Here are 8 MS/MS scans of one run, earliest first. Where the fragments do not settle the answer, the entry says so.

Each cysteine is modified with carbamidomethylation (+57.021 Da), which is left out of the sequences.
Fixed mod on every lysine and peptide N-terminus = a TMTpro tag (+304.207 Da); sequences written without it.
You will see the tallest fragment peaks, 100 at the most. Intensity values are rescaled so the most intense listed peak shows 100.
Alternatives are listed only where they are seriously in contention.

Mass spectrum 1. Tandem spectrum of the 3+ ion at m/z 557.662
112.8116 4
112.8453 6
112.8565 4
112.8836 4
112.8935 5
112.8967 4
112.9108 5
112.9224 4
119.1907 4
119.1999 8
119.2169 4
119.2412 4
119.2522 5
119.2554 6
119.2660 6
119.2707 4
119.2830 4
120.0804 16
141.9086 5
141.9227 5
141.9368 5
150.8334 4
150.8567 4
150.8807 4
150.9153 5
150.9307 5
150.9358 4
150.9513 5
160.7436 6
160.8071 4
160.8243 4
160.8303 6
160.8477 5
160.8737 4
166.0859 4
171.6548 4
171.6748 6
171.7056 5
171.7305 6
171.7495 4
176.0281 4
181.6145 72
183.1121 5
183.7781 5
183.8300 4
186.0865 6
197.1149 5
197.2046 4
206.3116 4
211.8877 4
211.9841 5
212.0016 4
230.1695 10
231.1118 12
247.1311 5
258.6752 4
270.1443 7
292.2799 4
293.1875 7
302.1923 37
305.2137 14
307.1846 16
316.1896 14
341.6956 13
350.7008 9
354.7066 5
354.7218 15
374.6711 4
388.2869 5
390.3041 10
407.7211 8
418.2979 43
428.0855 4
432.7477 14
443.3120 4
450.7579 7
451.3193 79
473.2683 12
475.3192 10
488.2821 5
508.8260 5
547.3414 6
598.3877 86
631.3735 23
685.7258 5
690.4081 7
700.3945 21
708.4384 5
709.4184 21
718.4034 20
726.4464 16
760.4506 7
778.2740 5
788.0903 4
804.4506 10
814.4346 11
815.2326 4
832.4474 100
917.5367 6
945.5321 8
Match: LGS(-18.01)SSNLQFK [possible, 40%]; or LGSS(-18.01)SNLQFK [possible, 40%]; or LGSSS(-18.01)NLQFK [unlikely, 5%]
Observed mass: 1669.964 Da
Peaks accounted for, assuming the first:
- Imm-F, 120.0804
- cleaved tag, 305.2137
- a1, 390.3041
- b1, 418.2979
- y1, 451.3193
- b2, 475.3192
- y2, 598.3877
- b4, 631.3735
- a5, 690.4081
- b5-H2O, 700.3945
- y3-H2O, 708.4384
- y3-NH3, 709.4184
- b5, 718.4034
- y3, 726.4464
- a6, 804.4506
- b6-H2O, 814.4346
- b6, 832.4474
- a7, 917.5367
- b7, 945.5321

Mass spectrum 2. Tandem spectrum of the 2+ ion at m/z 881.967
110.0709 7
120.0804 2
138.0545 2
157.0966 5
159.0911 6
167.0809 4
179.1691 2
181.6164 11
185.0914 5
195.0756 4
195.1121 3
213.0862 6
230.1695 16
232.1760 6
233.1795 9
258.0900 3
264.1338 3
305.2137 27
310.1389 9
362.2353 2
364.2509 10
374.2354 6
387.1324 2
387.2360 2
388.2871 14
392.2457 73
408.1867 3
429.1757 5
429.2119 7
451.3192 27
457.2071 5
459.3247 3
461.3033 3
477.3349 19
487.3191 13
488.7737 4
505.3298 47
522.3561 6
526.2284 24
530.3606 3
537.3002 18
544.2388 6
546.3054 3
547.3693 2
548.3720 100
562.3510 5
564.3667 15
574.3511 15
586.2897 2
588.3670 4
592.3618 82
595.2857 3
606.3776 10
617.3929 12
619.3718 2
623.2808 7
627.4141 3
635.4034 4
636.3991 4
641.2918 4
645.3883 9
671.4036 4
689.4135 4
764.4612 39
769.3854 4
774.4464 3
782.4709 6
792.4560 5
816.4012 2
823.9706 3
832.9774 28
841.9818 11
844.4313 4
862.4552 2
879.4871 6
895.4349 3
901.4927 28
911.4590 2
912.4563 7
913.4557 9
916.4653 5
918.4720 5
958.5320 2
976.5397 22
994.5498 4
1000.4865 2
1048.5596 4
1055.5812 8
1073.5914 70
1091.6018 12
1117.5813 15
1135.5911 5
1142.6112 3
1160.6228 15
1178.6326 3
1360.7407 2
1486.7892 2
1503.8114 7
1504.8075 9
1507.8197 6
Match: SISPPDFS(+79.97)PK [confident, 99%]
Intensity explained: 68% | Observed mass: 1761.919 Da | Cleavage: one end was not made by the enzyme | Order not shown by the fragments: P5-D6
Peaks accounted for:
- Imm-F, 120.0804
- int. SP-CO, 157.0966
- int. SP-H2O, 167.0809
- int. SP, 185.0914
- int. PP, 195.1121
- int. PD, 213.0862
- cleaved tag, 305.2137
- int. PPD, 310.1389
- a1, 364.2509
- b1, 392.2457
- y1, 451.3192
- int. PPDF, 457.2071
- a2, 477.3349
- b2-H2O, 487.3191
- y6-H3PO4 2+, 488.7737
- b2, 505.3298
- y2-H2O, 530.3606
- y7-H3PO4 2+, 537.3002
- y2, 548.3720
- a3, 564.3667
- b3-H2O, 574.3511
- y7 2+, 586.2897
- b3, 592.3618
- y3-H3PO4, 617.3929
- b4-H2O, 671.4036
- b4, 689.4135
- y4-H3PO4, 764.4612
- p-H3PO4 2+, 832.9774
- y4-H2O, 844.4313
- y5-H3PO4, 879.4871
- b6, 901.4927
- y6-H3PO4, 976.5397
- b7, 1048.5596
- y7-H3PO4, 1073.5914
- b8-H3PO4, 1117.5813
- y8-H3PO4, 1160.6228

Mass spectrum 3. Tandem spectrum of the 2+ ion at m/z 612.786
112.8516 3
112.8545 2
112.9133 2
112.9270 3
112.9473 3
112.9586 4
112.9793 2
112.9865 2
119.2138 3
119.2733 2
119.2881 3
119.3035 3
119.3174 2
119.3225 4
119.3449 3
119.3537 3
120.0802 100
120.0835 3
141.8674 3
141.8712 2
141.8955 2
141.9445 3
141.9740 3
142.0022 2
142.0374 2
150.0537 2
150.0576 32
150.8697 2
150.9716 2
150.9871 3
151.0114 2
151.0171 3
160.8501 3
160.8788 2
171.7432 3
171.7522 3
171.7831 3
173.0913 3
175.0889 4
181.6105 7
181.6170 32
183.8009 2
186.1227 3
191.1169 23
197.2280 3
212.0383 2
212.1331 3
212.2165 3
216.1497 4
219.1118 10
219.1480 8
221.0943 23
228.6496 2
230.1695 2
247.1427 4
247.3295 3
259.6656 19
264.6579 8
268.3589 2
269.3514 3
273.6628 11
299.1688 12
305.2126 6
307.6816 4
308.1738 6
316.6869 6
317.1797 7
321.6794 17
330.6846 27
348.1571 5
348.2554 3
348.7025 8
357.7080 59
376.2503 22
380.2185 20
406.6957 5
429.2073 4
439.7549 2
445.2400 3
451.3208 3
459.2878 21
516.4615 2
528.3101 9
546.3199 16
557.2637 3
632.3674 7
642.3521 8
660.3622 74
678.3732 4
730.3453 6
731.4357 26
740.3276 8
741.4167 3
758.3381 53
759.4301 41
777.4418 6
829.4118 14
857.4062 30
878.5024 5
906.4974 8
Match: AT(+79.97)SNVFAM [confident, 99%]
Intensity explained: 52% | Observed mass: 1223.557 Da | Cleavage: one end was not made by the enzyme | Order not shown by the fragments: S3-N4
Peaks accounted for:
- Imm-F, 120.0802
- y1, 150.0576
- int. FA-CO, 191.1169
- int. FA, 219.1118
- int. VF-CO, 219.1480
- y2, 221.0943
- int. VF, 247.1427
- cleaved tag, 305.2126
- a1, 348.2554
- b1, 376.2503
- b2-H3PO4, 459.2878
- b3-H3PO4, 546.3199
- b2, 557.2637
- b4-H3PO4, 660.3622
- a4, 730.3453
- b4-H2O, 740.3276
- b4, 758.3381
- b5-H3PO4, 759.4301
- a5, 829.4118
- b5, 857.4062
- b6-H3PO4, 906.4974

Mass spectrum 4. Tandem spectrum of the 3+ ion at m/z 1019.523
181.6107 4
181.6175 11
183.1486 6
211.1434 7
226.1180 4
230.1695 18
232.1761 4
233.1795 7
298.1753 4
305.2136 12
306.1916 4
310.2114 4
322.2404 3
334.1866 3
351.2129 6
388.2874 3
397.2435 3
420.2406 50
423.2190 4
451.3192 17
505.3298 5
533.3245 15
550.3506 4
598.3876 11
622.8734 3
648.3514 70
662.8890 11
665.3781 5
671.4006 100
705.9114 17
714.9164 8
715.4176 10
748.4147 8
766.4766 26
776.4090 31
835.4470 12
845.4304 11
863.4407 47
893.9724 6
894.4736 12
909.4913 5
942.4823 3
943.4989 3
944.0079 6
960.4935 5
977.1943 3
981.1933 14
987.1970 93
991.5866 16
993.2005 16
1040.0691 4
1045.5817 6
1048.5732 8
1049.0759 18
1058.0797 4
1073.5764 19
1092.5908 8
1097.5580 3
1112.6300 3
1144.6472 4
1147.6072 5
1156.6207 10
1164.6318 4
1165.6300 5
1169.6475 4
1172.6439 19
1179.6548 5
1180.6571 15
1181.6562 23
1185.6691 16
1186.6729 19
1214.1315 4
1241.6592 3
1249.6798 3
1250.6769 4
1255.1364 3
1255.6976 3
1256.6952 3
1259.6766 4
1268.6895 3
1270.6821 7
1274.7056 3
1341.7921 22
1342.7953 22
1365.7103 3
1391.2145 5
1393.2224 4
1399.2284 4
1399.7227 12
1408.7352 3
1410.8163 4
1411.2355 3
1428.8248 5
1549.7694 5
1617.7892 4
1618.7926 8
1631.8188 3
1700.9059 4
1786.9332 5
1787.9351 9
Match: DLDQSPLVSS(+79.97)SDSPPRPQPAFK [unlikely, 35%]; or DLDQSPLVSSS(+79.97)DSPPRPQPAFK [unlikely, 30%]; or DLDQSPLVSSSDS(+79.97)PPRPQPAFK [unlikely, 30%]
Observed mass: 3055.547 Da
Peaks accounted for, assuming the first:
- int. PL-CO, 183.1486
- int. PL, 211.1434
- int. PQ, 226.1180
- int. SPL, 298.1753
- cleaved tag, 305.2136
- int. PLV, 310.2114
- int. PPR, 351.2129
- int. SPLV, 397.2435
- b1, 420.2406
- y1, 451.3192
- a2, 505.3298
- b2, 533.3245
- y2, 598.3876
- y8 2+, 622.8734
- b3, 648.3514
- y9-NH3 2+, 662.8890
- y9 2+, 671.4006
- y10-H2O 2+, 705.9114
- y10 2+, 714.9164
- y10 2+ 13C, 715.4176
- a4, 748.4147
- y4, 766.4766
- b4, 776.4090
- a5, 835.4470
- b5-H2O, 845.4304
- b5, 863.4407
- y14-H3PO4 2+, 893.9724
- y14-H3PO4 2+ 13C, 894.4736
- b6-H2O, 942.4823
- y15-H3PO4 2+, 943.4989
- y15-H3PO4 2+ 13C, 944.0079
- b6, 960.4935
- y6, 991.5866
- a7, 1045.5817
- y17-H3PO4 2+, 1048.5732
- y17-H3PO4 2+ 13C, 1049.0759
- b7, 1073.5764
- y17 2+, 1097.5580
- a8, 1144.6472
- b8, 1172.6439
- b9-H2O, 1241.6592
- b9, 1259.6766
- y9, 1341.7921
- y9 13C, 1342.7953
- y10-H2O, 1410.8163
- y10, 1428.8248
- b13-H3PO4, 1617.7892
- b13-H3PO4 13C, 1618.7926
- y14-H3PO4, 1786.9332
- y14-H3PO4 13C, 1787.9351

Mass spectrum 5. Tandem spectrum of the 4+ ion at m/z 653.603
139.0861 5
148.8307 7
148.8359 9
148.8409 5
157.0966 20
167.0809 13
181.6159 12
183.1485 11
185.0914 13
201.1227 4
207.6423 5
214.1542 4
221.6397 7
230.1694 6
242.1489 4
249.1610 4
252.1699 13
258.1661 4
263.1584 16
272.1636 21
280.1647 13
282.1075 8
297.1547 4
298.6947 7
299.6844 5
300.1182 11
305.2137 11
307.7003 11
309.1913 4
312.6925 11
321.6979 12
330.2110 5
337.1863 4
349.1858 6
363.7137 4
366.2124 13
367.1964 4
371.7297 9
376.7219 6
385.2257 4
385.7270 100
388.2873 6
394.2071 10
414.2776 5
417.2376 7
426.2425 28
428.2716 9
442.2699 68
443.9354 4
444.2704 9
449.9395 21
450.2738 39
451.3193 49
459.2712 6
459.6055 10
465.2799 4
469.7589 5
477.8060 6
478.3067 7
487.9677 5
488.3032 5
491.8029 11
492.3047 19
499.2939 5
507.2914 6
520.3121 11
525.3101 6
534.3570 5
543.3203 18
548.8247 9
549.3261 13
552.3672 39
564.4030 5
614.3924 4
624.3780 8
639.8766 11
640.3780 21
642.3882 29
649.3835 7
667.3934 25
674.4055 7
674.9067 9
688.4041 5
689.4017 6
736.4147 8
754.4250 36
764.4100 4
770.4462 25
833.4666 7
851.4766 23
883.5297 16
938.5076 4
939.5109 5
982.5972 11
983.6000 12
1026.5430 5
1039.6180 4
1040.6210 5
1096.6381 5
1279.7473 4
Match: HTVQLVGGLS(+79.97)PLSSPSDTK [confident, 99%]
Intensity explained: 65% | Observed mass: 2610.383 Da | Cleavage: one end was not made by the enzyme | Order not shown by the fragments: L9-S13
Peaks accounted for:
- int. VG, 157.0966
- int. SP-H2O, 167.0809
- int. SP, 185.0914
- int. TV, 201.1227
- int. QL-CO, 214.1542
- b1 2+, 221.6397
- int. QL, 242.1489
- b2-H2O 2+, 263.1584
- b2 2+, 272.1636
- int. PSD-H2O, 282.1075
- int. PSD, 300.1182
- cleaved tag, 305.2137
- b3-H2O 2+, 312.6925
- b3 2+, 321.6979
- b4-H2O 2+, 376.7219
- b4 2+, 385.7270
- a1, 414.2776
- y5-H2O 2+, 417.2376
- y5 2+, 426.2425
- b1, 442.2699
- y1, 451.3193
- y6 2+, 469.7589
- b6 2+, 491.8029
- b7 2+, 520.3121
- b2-H2O, 525.3101
- y2-H2O, 534.3570
- b2, 543.3203
- b8 2+, 548.8247
- y2, 552.3672
- a3, 614.3924
- b3-H2O, 624.3780
- b10-H3PO4 2+, 639.8766
- b3, 642.3882
- y3-H2O, 649.3835
- y3, 667.3934
- b11-H3PO4 2+, 688.4041
- y4-H2O, 736.4147
- y4, 754.4250
- b4, 770.4462
- y5-H2O, 833.4666
- y5, 851.4766
- b5, 883.5297
- y6, 938.5076
- y6 13C, 939.5109
- b6, 982.5972
- b6 13C, 983.6000
- b7, 1039.6180
- b7 13C, 1040.6210
- b8, 1096.6381

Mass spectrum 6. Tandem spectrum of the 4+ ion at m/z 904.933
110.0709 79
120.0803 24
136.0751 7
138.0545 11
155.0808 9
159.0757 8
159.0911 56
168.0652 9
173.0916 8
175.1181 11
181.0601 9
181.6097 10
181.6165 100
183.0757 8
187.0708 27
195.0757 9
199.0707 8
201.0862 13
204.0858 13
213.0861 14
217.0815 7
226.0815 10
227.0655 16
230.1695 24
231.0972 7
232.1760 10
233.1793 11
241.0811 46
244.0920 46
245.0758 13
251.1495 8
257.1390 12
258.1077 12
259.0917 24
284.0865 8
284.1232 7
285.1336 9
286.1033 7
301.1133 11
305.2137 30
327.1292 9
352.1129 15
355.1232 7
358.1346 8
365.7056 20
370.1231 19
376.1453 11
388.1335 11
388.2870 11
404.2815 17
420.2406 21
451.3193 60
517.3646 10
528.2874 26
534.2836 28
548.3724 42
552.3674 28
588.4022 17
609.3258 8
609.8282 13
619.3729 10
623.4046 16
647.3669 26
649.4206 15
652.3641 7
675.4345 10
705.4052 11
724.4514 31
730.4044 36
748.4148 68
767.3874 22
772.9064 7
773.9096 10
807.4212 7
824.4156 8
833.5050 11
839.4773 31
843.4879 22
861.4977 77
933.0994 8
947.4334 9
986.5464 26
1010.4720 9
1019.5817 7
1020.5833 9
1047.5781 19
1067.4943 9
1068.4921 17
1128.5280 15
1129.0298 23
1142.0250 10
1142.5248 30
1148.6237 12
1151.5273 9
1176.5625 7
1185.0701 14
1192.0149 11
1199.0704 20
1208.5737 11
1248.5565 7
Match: PYSDGEGGIEDENRSVS(+79.97)GFLHFDTATK [possible, 50%]; or PYSDGEGGIEDENRS(+79.97)VSGFLHFDTATK [possible, 50%]
Observed mass: 3615.703 Da
Peaks accounted for, assuming the first:
- Imm-H, 110.0709
- Imm-F, 120.0803
- Imm-Y, 136.0751
- int. GEG-H2O, 226.0815
- int. GEG, 244.0920
- int. GEGG, 301.1133
- cleaved tag, 305.2137
- y5 2+, 420.2406
- y1, 451.3193
- y2, 552.3674
- y3, 623.4046
- b3, 652.3641
- y4, 724.4514
- b4, 767.3874
- b5, 824.4156
- y5, 839.4773
- y6, 986.5464
- b7, 1010.4720
- b8, 1067.4943
- b18-H3PO4 2+, 1068.4921
- b19-H3PO4 2+, 1142.0250

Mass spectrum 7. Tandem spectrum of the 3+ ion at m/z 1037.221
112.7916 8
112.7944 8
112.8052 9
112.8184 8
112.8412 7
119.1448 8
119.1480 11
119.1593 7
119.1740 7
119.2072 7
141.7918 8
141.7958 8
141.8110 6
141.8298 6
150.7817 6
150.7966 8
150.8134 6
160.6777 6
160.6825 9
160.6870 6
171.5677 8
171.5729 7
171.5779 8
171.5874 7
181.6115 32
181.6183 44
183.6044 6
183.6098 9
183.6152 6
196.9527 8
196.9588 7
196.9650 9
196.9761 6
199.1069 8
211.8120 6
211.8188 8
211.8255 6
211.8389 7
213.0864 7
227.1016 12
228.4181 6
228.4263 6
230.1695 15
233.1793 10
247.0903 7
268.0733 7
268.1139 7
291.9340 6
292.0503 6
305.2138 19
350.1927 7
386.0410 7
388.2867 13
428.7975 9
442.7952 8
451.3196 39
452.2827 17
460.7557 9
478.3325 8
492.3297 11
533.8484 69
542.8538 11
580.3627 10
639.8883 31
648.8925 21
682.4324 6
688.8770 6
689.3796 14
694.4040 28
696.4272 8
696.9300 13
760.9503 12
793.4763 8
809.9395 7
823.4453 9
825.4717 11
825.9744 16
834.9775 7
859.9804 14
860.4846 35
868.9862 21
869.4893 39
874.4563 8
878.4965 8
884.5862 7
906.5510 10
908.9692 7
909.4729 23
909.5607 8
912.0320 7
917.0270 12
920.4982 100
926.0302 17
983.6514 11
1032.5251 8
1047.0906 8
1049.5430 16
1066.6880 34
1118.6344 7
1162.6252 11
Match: FKVT(+79.97)PDIEESLLEPENEK [confident, 99%]
Intensity explained: 48% | Observed mass: 3108.641 Da | Cleavage: one end was not made by the enzyme | Order not shown by the fragments: T4-D6, I7-E8, S10-L11
Peaks accounted for:
- int. EP-CO, 199.1069
- int. PD, 213.0864
- int. EP, 227.1016
- cleaved tag, 305.2138
- b2 2+, 442.7952
- y1, 451.3196
- b1, 452.2827
- y5 2+, 460.7557
- b3 2+, 492.3297
- b4-H3PO4 2+, 533.8484
- y2, 580.3627
- b6-H3PO4 2+, 639.8883
- b6 2+, 688.8770
- y3, 694.4040
- b7-H3PO4 2+, 696.4272
- b7-H3PO4 2+ 13C, 696.9300
- b8-H3PO4 2+, 760.9503
- b8 2+, 809.9395
- y4, 823.4453
- b9-H3PO4 2+, 825.4717
- b9-H3PO4 2+ 13C, 825.9744
- b10-H3PO4 2+, 868.9862
- b10-H3PO4 2+ 13C, 869.4893
- b9 2+, 874.4563
- b2, 884.5862
- b10-H2O 2+, 908.9692
- y5, 920.4982
- b3, 983.6514
- y6-NH3, 1032.5251
- y6, 1049.5430
- b4-H3PO4, 1066.6880
- y7, 1162.6252

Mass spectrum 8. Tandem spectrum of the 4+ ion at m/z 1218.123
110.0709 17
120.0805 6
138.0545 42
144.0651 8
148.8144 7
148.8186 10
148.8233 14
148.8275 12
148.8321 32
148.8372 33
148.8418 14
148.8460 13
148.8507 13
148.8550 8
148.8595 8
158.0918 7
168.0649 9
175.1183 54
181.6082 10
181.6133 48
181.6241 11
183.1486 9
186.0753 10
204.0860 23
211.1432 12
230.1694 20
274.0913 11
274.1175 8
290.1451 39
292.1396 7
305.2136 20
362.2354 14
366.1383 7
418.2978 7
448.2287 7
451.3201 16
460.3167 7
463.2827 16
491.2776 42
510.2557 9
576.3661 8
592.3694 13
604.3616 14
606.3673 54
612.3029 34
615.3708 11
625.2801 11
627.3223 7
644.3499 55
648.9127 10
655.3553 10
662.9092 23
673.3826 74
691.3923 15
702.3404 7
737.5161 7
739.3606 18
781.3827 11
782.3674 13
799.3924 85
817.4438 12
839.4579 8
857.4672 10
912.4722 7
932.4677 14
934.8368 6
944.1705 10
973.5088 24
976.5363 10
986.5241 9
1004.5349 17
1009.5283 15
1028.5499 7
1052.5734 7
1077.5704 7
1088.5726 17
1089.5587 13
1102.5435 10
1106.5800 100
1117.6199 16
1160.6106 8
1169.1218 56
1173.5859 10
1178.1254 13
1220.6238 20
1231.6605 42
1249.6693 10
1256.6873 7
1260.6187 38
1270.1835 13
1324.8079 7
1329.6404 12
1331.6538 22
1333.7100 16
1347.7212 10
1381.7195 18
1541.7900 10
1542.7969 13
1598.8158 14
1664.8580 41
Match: KLS(+79.97)YEIPTEEGGDRYPLPGHLASAGPLASAESLEPVSWR selected as M+1 [probable, 90%]
Intensity explained: 24% | Observed mass: 4868.463 Da (M+1 peak) | Order not shown by the fragments: L2-E5, I6-A24, P26-L27, S32-E34, P35-V36, S37-W38
Peaks accounted for:
- Imm-H, 110.0709
- y1-NH3, 158.0918
- y1, 175.1183
- int. PGH, 292.1396
- cleaved tag, 305.2136
- y3, 448.2287
- b3-H3PO4 2+, 460.3167
- b5-H3PO4 2+, 606.3673
- y5-NH3, 627.3223
- y5, 644.3499
- b5 2+, 655.3553
- b6-H3PO4 2+, 662.9092
- b1, 737.5161
- y8, 973.5088
- y9, 1102.5435
- y10, 1173.5859
- y11, 1260.6187
- b17-H3PO4 2+, 1270.1835
- b6-H3PO4, 1324.8079
- y12, 1331.6538
- y14, 1541.7900
- y14 13C, 1542.7969
- y15, 1598.8158

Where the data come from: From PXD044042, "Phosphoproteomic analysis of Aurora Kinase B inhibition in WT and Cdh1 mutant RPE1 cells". The sample was taken from Homo sapiens. Recorded for this sample: strain: RPE1; material: cells; tmt mix: wild type and Cdh1 mutant, barasertib and untreated. The protease here was trypsin. The spectra come from Orbitrap Eclipse, and fragmentation was by HCD.